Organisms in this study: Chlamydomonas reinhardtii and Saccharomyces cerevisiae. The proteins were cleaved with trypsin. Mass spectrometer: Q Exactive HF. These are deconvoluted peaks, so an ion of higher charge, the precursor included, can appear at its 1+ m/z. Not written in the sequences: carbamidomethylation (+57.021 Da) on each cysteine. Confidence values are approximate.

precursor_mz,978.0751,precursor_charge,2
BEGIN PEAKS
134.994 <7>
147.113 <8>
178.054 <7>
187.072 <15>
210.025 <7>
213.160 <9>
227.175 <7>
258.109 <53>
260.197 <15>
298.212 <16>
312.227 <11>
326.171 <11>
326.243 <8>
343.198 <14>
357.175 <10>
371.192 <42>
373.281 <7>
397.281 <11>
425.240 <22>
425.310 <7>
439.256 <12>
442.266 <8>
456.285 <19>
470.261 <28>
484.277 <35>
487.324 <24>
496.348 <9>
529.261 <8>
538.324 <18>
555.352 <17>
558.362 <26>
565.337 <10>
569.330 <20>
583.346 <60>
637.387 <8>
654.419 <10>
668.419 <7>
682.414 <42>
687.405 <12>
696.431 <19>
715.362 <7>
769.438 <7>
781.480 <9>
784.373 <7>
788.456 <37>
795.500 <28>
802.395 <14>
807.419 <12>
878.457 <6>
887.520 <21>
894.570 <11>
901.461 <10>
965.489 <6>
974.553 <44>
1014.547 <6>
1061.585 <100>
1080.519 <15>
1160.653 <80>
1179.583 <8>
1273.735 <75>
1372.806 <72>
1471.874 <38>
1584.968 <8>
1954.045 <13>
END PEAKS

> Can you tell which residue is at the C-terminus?
The residue is lysine (K).

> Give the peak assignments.
147.113 is y1 +K; 260.197 is y2 +I; 373.281 is y3 +I; 487.324 is y4 +N; 558.362 is y5 +A; 687.405 is y6 +E; 788.456 is y7 +T; 887.520 is y8 +V; 974.553 is y9 +S; 1061.585 is y10 +S; 1160.653 is y11 +V; 1273.735 is y12 +L; 1372.806 is y13 +V; 1471.874 is y14 +V; 1584.968 is y15 +L; 187.072 is b2 +GE; 258.109 is b3 +A; 371.192 is b4 +L; 484.277 is b5 +L; 583.346 is b6 +V; 682.414 is b7 +V; 795.500 is b8 +L; 894.570 is b9 +V; 565.337 is b6-H2O; 343.198 is a4; 456.285 is a5; 555.352 is a6; 654.419 is a7; 213.160 is int LV; 227.175 is int LL; 298.212 is int ALL; 312.227 is int LVV; 326.243 is int LLV; 397.281 is int ALLV; 425.310 is int LLVV

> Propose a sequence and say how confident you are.
  GEALLVVLVSSVTEANIIK - 99%

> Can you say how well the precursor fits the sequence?
Calculated m/z 978.0748 implies an error of +0.3 ppm.

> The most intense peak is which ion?
The peak at m/z 1061.585 is assigned to y10, which represents the last 10 residues (SSVTEANIIK), charge 1+.

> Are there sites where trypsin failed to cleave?
Missed sites: 0.

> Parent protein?
Small ribosomal subunit protein eS12 (RPS12, P48589, Saccharomyces cerevisiae), residues 55 to 73.